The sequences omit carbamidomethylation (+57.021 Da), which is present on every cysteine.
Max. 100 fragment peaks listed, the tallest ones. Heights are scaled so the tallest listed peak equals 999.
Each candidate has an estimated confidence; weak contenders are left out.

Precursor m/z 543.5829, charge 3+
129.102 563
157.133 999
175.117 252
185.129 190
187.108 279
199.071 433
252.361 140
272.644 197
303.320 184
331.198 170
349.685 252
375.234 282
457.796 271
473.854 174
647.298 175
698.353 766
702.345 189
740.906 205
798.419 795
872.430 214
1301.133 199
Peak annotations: {"175.117": "y1", "272.644": "y5++", "698.353": "y7", "349.685": "y7++"}
Candidate: KDDDCPTVPGPASNR
Posterior probability: 0.60

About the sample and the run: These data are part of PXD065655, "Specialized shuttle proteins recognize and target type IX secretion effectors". The sample was prepared from Flavobacterium johnsoniae. Digestion: trypsin. Spectra were acquired on Q Exactive Plus. Multiply charged fragments may be listed at their singly charged m/z, since the data were charge-deconvoluted.